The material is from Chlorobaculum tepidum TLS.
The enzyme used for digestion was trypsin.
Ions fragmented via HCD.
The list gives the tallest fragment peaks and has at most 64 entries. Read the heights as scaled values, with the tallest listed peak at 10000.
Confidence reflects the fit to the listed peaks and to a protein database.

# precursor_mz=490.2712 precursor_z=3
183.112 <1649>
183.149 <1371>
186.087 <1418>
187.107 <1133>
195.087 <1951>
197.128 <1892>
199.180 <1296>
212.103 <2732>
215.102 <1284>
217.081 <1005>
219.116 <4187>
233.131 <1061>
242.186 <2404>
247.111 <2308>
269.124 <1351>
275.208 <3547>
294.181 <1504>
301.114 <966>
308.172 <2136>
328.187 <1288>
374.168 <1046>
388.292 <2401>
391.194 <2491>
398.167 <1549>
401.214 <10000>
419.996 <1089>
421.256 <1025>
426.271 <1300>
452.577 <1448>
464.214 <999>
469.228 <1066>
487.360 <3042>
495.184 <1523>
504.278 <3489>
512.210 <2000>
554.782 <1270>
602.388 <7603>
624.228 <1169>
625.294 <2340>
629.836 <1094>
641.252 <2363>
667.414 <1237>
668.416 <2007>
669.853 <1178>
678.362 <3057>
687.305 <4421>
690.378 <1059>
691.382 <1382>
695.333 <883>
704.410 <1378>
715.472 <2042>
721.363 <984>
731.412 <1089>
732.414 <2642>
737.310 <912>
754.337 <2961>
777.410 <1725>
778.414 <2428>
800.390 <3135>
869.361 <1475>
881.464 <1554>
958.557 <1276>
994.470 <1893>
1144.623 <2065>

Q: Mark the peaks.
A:
- 183.149: a2
- 269.124: internal-PNG
- 275.208: y2
- 301.114: internal-NGE
- 328.187: internal-LDV
- 388.292: y3
- 398.167: internal-PNGE
- 452.577: y12^3+
- 487.360: y4
- 512.210: internal-PNGEN
- 602.388: y5
- 625.294: b6
- 629.836: y11^2+
- 641.252: internal-PNGENE
- 669.853: y12-17^2+
- 678.362: y12^2+
- 715.472: y6
- 737.310: b7-17
- 754.337: b7
- 958.557: y8
- 1144.623: y10

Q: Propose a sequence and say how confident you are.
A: IPNGENELDVLKK
Confidence: 0.99